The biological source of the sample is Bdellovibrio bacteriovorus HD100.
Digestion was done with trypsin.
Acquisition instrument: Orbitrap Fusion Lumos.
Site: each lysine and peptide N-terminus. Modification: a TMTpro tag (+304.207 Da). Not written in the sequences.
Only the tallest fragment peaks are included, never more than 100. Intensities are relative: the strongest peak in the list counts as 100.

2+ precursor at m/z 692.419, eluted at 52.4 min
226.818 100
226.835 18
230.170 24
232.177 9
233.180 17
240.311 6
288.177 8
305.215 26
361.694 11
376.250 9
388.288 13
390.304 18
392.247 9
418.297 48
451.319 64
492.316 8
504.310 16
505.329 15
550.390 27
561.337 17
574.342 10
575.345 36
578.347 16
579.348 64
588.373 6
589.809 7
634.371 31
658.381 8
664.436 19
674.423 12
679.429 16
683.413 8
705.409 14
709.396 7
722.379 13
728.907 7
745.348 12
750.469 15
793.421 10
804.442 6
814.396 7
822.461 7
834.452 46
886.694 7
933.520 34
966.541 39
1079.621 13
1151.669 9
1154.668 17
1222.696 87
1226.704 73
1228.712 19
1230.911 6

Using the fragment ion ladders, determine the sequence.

Neutral precursor mass: 1382.823 Da, from m/z 692.419 at charge 2+.

y ions read from the C-terminal end; the starting point is water plus a proton (19.018):
y1 451.319: +432.301 = K(+304.21)
y2 550.390: +99.071 = V
y3 679.429: +129.039 = E
y4 750.469: +71.040 = A
y6 966.541: +216.072 = a gap consistent with D + T, or E + S
Beyond the last y ion, up to the whole peptide (MH+): 417.29 = L/I with the terminal +304.21

The b ladder begins at 1.007 (a proton) and is read from the N-terminus:
b1 418.297: +417.290 = L/I with the terminal +304.21
b2 505.329: +87.032 = S
b3 634.371: +129.042 = E
b4 705.409: +71.038 = A
b5 834.452: +129.043 = E
b6 933.520: +99.068 = V
Delta (MH+ - H2O - last b): 432.30 = K(+304.21)

Answer: the peptide is ISEAEVK, with calculated mass 1382.827 Da. Telling L from I takes more than these masses.

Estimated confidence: 99%
Fragment matches: 305.215 -> intact tag, 390.304 -> a1, 418.297 -> b1, 451.319 -> y1, 505.329 -> b2, 550.390 -> y2, 634.371 -> b3, 679.429 -> y3, 683.413 -> p-H2O²⁺, 705.409 -> b4, 750.469 -> y4, 834.452 -> b5, 933.520 -> b6, 966.541 -> y6